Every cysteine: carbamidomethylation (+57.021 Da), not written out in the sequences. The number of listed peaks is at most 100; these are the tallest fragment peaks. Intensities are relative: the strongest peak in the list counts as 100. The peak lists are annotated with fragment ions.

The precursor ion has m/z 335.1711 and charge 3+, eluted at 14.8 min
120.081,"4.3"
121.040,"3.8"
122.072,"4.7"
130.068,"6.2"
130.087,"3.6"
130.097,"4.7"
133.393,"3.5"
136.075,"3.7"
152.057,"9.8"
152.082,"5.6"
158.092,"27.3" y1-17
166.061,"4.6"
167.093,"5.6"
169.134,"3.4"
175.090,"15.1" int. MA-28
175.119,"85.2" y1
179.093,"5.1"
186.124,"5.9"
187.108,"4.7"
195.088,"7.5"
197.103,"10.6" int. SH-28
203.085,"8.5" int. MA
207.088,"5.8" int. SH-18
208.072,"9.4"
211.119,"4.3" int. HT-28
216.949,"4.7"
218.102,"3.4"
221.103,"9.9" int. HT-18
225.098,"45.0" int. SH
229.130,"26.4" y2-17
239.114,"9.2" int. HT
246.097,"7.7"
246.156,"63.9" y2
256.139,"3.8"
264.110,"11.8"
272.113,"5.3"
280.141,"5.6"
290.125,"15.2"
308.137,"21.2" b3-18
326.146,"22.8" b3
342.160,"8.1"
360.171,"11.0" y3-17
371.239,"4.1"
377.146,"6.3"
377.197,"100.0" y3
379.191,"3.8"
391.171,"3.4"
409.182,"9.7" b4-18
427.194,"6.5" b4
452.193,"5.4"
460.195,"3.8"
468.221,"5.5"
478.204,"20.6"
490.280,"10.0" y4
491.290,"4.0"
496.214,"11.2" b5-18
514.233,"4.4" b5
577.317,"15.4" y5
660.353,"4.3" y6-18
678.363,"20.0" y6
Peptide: TSHTSIMAR, confident, 99%
Modifications: none
Chemical formula: C40H70N14O14S
Mass error: -0.2 ppm
Intensity explained: 71%
Bond coverage: 6 of 8
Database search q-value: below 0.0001
Source protein: Phosphoenolpyruvate-protein phosphotransferase (ptsI, B4EZR7)
Stretches of unproven order: T1-H3

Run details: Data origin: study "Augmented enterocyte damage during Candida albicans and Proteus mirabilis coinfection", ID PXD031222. Organisms in this study: Candida albicans and Proteus mirabilis HI4320. The sample: strain: HI4320; medium: KBM cell culture medium; treatment: none (unconditioned medium); time: 5 h. Proteolysis was carried out with trypsin. Spectra were acquired on Q Exactive HF.